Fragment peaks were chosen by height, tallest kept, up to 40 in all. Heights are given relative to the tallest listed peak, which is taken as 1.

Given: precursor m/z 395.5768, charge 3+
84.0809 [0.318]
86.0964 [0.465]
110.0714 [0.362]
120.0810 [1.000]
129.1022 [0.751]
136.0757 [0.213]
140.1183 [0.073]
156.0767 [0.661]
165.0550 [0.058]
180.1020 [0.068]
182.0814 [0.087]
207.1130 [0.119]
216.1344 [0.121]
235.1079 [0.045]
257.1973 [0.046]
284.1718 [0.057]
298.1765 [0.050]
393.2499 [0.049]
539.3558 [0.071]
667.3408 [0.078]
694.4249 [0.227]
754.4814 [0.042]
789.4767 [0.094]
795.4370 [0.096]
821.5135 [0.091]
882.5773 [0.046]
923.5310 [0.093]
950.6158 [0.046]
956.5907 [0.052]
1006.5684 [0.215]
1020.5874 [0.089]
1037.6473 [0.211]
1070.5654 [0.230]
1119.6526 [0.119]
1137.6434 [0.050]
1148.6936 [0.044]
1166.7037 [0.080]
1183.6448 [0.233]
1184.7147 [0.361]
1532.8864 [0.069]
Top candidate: FSKKPSLIKH [99%]
Modifications: none; Precursor mass error: +0.7 ppm; Explained intensity: 58%; Bond coverage: 5 of 9; Species: Homo sapiens; Observed mass: 1183.709 Da; Order taken from the database: P5-I8
Identified fragments:
156.0767: y1
284.1718: y2
694.4249: y6
950.6158: y8
1037.6473: y9
235.1079: b2
207.1130: a2
1184.7147: prec
216.1344: int(SK)
257.1973: int(KK)
298.1765: int(PSL)
539.3558: int(PSLIK)
84.0809: immonium K-NH3
86.0964: immonium L/I
110.0714: immonium H
120.0810: immonium F
Looks chimeric with: IM[Oxidation]KKIRESY, 3+, precursor 395.22. Ions: y1 182.0814, y5 667.3408, y6 795.4370, y7 923.5310, y8 1070.5654

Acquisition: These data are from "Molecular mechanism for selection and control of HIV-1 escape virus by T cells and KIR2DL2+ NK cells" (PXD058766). Species listed for the study: Homo sapiens and Human immunodeficiency virus 1. The sample: strain: CD4.221-C*12:02; material: B lymphoblastoid cells; treatment: HIV-1 NL4-3 PolV472A infection; genotype: virus Pol V472A mutant; time: 3 days post infection; extract: HLA class I peptides (W6/32 immunoprecipitation); fraction: even fraction pool. The analysis was done without digesting the sample with a protease. Instrument of acquisition: Q Exactive HF.